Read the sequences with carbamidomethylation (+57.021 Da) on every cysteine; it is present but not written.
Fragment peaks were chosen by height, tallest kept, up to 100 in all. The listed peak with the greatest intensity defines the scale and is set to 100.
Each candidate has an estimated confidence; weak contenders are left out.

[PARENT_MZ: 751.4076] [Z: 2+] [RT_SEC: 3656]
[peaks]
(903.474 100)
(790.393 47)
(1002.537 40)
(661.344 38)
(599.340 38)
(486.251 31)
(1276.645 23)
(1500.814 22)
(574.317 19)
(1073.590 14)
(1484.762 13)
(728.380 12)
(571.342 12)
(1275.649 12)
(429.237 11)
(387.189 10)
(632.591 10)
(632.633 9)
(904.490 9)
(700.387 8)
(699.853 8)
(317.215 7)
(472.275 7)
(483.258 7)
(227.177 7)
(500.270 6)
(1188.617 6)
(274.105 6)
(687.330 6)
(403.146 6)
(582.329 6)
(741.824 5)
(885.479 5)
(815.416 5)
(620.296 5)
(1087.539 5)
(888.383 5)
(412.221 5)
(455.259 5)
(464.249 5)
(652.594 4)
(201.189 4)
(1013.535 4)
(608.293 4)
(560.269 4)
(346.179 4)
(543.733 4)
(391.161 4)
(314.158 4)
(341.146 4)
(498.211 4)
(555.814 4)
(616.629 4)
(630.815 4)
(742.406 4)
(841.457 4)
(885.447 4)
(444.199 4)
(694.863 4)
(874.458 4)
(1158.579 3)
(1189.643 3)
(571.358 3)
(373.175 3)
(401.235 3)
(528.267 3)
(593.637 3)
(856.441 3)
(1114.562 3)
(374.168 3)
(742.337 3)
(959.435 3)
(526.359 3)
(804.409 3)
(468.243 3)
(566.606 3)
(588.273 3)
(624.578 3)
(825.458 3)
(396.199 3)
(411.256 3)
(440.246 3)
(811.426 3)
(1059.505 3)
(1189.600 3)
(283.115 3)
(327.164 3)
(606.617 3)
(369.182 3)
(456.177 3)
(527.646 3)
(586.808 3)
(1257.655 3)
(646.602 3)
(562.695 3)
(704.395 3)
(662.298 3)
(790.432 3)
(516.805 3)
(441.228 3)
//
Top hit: LLSDAVLESDAAVAK
ID confidence: secure, 99%
Not ruled out: none close
Monoisotopic mass: 1500.8035 Da
Precursor mass error: -1.9 ppm
Matched intensity: 51%
Cleavages seen: 11 of 14
Measured neutral mass: 1500.801 Da
Fragment ions:
227.177 → b2
317.215 → y3
387.189 → y8-NH3²⁺
401.235 → a4
403.146 → internal ESDA
429.237 → b4
472.275 → a5
500.270 → b5
571.342 → a6
574.317 → y6
599.340 → b6
661.344 → y7
694.863 → y14²⁺
742.406 → precursor-H2O²⁺
790.393 → y8
841.457 → b8
885.479 → y9-H2O
903.474 → y9
1002.537 → y10
1073.590 → y11
1114.562 → b11
1188.617 → y12
1257.655 → y13-H2O
1275.649 → y13

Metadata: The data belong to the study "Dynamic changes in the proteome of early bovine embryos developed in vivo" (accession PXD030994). Species sampled: Bos taurus. The study follows proteome changes across preimplantation development of bovine embryos produced in vivo in superovulated, inseminated donor cows. Pools of embryos at successive stages (8-12 cell, morula, compact morula, blastocyst in these runs) were compared by label-free spectral counting, with pairwise comparisons between consecutive stages. The peptides result from digestion with trypsin. These spectra were measured on timsTOF Pro.